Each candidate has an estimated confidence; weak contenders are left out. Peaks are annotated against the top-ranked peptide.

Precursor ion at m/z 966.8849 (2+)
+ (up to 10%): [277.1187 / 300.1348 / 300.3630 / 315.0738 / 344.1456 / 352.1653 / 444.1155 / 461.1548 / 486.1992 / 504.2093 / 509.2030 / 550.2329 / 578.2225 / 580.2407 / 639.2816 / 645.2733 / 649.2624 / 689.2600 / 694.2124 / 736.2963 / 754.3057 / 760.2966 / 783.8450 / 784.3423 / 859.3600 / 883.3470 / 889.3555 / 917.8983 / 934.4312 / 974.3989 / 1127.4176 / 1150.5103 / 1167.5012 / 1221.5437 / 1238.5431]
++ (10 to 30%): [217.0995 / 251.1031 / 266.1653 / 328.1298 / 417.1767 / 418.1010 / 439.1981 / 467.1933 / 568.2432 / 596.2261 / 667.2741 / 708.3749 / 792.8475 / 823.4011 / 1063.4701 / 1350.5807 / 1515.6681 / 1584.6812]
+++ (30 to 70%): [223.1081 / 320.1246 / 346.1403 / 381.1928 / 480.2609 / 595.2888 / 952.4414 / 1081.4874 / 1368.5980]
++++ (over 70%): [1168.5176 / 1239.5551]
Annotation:
* 1239.5551 = y11
* 1168.5176 = y10
* 320.1246 = b3-H3PO4
* 223.1081 = a2
* 1368.5980 = y12
* 381.1928 = y3
* 595.2888 = y5
* 952.4414 = y8
* 1081.4874 = y9
* 480.2609 = y4
* 266.1653 = y2
* 251.1031 = b2
* 823.4011 = y7
* 708.3749 = y6
* 667.2741 = b6-H3PO4
* 467.1933 = b4-H3PO4
* 1515.6681 = y13
* 792.8475 = y14-H3PO4²⁺
* 1350.5807 = y12-H2O
* 418.1010 = b3
* 1063.4701 = y9-H2O
* 1584.6812 = y14-H3PO4
* 1221.5437 = y11-H2O
* 917.8983 = p-H3PO4²⁺
* 444.1155 = internal-S[+79.9663]FE
* 1150.5103 = y10-H2O
* 754.3057 = b7-H3PO4
* 934.4312 = y8-H2O
* 883.3470 = b8-H3PO4
* 277.1187 = internal-FE
* 1127.4176 = b10-H3PO4
* 461.1548 = internal-SEED
* 315.0738 = internal-S[+79.9663]F
* 694.2124 = b5
* 344.1456 = internal-DLD
Rank 1: SYS[+79.9663]FEASEEDLDVDDK[+4.0251]
Confidence: very strong
Competing matches: none found
Modified residues: phosphorylation on S3 and a SILAC label on K16; Molecular formula: C78H110[2H]4N17O38P; Bond coverage: 13 of 15; Protein: Homeobox-containing protein 1 (HMBOX1, Q6NT76); Measured neutral mass: 1931.755 Da; Residues whose order the peaks leave open: S1-Y2, D15-K16

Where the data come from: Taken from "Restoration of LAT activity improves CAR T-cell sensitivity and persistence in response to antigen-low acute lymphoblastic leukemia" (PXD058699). Origin (species): Homo sapiens. Conditions of this sample: strain: Jurkat (CD22BBz CAR clone) co-incubated with NALM6; material: cells; time: 15 min co-incubation; extract: phosphopeptides (TiO2 and Fe-NTA enrichment); fraction: high pH fraction 6. Digestion was done with trypsin. These are HCD spectra acquired on Q Exactive HF-X.